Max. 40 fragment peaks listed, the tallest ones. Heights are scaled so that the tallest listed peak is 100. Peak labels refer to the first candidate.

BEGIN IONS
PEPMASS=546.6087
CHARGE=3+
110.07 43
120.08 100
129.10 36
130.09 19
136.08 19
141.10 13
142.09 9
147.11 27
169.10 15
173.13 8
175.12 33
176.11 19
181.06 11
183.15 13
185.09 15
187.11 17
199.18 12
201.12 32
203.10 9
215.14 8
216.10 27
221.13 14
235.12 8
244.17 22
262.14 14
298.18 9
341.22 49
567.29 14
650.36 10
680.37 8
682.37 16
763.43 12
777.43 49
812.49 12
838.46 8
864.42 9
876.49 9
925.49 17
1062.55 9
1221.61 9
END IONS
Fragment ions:
| m/z | ion |
|---|---|
| 147.11 | y(1) +K |
| 244.17 | y(2) +P |
| 341.22 | y(3) +P |
| 1221.61 | y(10) |
| 129.10 | y(1)-H2O |
| 130.09 | y(1)-NH3 |
| 221.13 | a(2) |
| 110.07 | imm. H |
| 120.08 | imm. F |
Candidate sequences:
#1 FTAPHC[+57.0215]LDNLQPPK (highly likely)
Modifications: carbamidomethylation on C6
Molecular formula: C73H112N20O21S
Cleavages seen: 4 of 13
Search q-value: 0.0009
Observed mass: 1636.804 Da
Stretches of unproven order: F1-P4, H5-Q11

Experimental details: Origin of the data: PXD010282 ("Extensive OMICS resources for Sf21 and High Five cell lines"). The study covers Spodoptera frugiperda and Trichoplusia ni. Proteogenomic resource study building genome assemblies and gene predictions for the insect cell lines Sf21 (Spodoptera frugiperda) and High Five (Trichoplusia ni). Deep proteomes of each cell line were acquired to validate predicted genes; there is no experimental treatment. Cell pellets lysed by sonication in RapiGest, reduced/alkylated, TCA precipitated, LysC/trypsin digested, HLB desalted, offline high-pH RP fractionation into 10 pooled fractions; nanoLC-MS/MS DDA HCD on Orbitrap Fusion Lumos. The sample: strain: Sf21; material: cells; extract: tryptic peptides, high pH reversed-phase prefractionated; method: MaxQuant Andromeda peak list, HCD FTMS. The sample was digested using trypsin. Where isotope peaks gave a fragment's charge, it was converted to its singly charged m/z.